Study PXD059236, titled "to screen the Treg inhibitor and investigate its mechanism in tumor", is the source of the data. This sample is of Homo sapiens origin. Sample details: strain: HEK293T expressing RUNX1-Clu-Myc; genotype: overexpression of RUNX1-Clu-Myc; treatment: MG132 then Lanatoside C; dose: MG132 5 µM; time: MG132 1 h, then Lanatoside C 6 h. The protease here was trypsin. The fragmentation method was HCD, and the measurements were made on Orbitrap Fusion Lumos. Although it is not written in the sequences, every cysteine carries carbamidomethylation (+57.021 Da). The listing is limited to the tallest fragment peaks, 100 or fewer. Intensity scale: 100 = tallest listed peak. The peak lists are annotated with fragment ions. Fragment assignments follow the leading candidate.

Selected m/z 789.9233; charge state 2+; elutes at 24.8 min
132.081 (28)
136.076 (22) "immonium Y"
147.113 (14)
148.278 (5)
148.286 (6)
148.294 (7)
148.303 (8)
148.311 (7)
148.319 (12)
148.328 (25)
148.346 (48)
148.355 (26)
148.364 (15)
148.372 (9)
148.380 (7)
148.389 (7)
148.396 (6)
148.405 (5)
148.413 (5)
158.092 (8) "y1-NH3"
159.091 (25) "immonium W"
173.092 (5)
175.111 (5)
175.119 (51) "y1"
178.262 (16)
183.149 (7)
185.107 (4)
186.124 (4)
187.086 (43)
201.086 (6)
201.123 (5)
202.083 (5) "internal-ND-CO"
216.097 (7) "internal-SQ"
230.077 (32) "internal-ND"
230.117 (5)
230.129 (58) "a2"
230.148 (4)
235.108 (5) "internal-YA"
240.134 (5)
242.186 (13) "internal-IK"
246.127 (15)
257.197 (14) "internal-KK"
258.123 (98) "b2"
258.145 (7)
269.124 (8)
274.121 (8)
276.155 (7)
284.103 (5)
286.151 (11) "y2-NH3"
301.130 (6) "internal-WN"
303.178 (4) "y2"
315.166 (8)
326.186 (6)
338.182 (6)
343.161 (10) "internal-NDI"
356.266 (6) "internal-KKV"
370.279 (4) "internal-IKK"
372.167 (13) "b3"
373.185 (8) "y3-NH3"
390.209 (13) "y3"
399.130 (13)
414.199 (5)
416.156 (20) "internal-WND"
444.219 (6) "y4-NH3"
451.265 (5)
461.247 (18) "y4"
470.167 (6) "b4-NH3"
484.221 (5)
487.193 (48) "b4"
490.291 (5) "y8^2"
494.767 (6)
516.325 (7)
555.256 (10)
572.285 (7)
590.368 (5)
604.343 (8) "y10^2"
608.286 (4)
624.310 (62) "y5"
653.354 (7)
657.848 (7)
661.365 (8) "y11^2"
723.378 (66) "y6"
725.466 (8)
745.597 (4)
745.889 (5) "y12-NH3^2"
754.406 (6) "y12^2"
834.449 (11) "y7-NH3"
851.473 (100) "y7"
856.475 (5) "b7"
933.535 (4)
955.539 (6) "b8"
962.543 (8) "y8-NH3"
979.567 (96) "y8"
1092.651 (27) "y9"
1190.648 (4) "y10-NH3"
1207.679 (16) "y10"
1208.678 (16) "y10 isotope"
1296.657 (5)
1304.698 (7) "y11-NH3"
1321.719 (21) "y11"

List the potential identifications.
AWNDIKKVYASQR
Probability correct: 0.99
Alternatives: none found

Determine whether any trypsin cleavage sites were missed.
Yes, 2; the enzyme did not cut after K6 and K7.

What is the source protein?
Large ribosomal subunit protein uL4 (RPL4, P36578), residues 176 to 188.

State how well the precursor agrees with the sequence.
By calculation the m/z is 789.9230, which means an error of +0.4 ppm.